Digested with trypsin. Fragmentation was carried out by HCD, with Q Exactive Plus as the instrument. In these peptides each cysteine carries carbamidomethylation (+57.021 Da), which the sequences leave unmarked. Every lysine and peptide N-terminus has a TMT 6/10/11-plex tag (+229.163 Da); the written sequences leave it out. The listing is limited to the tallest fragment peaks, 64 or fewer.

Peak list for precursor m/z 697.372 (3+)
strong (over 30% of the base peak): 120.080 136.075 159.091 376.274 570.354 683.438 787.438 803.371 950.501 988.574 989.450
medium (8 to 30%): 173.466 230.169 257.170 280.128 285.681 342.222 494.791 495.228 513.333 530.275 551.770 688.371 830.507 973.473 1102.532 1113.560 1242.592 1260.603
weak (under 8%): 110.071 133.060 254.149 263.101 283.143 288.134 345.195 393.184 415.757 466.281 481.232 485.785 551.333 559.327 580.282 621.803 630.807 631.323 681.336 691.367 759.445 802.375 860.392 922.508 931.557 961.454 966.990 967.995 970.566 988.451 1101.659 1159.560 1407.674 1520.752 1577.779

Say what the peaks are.
376.27: y1 +K | 513.33: y2 +H | 257.17: y2 2+ | 570.35: y3 +G | 285.68: y3 2+ | 683.44: y4 +L | 342.22: y4 2+ | 830.51: y5 +F | 415.76: y5 2+ | 931.56: y6 +T | 466.28: y6 2+ | 988.57: y7 +G | 494.79: y7 2+ | 1101.66: y8 +I | 551.33: y8 2+ | 345.20: b1 +D | 530.28: b3 +GQ | 631.32: b4 +T | 803.37: b6 +GD | 989.45: b7 +W | 1102.53: b8 +I | 1159.56: b9 +G | 1260.60: b10 +T | 1407.67: b11 +F | 1520.75: b12 +L | 1577.78: b13 +G | 970.57: y7-H2O | 485.79: y7-H2O 2+ | 1242.59: b10-H2O | 961.45: a7 | 691.37: precursor-H2O 3+ | 110.07: imm(H) | 120.08: imm(F) | 159.09: imm(W) | 230.17: whole tag

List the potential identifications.
1) DGQTGDWIGTFLGHK	99%
Likely interfering peptide: TLDEVYYFN/2 at m/z 696.85, with 133.06: y1 | 280.13: y2 | 559.33: b3 | 688.37: b4 | 787.44: b5 | 950.50: b6 | 1113.56: b7